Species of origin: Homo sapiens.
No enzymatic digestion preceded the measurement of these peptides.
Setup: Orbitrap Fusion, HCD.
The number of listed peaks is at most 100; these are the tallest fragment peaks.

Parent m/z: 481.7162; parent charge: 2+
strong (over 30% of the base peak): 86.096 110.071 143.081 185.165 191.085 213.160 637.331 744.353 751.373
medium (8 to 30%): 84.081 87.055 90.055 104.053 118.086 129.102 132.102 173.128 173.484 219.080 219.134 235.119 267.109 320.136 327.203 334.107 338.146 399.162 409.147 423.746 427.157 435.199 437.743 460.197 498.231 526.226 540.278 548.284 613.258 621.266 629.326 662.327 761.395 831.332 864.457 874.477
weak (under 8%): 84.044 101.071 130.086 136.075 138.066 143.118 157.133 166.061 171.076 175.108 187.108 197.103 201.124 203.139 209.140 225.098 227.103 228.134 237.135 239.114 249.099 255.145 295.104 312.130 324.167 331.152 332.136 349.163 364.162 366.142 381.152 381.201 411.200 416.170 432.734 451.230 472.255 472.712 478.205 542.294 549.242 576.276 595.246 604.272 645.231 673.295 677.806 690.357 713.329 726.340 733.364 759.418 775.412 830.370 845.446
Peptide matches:
1. SMDSSHVSL (confident)
Mods: none; Calculated mass: 961.4175 Da; Intensity explained: 35%; Backbone bonds with an ion: 7 of 8; Source protein: Proliferating cell nuclear antigen (PCNA, P12004); Position in protein: 39-47; Neutral mass: 961.418 Da
Interpreted peaks:
  132.102 y1
  219.134 y2
  228.134 y4^2
  542.294 y5
  629.326 y6
  744.353 y7
  219.080 b2
  334.107 b3
  645.231 b6
  831.332 b8
  416.170 b8^2
  201.124 y2-18
  726.340 y7-18
  191.085 a2
  472.712 precursor-18^2
  312.130 internal-SSH
  324.167 internal-SHV
  411.200 internal-SSHV
  427.157 internal-DSSH
  86.096 Imm-L/I
  104.053 Imm-M
  110.071 Imm-H
Apparently also in the isolation window: VLNPHEALA/2 at m/z 482.27, with y1 90.055, y2 203.139, b2 213.160, b3 327.203, y5 540.278, y6 637.331, b6 690.357, y7 751.373, b7 761.395, y8 864.457, b8 874.477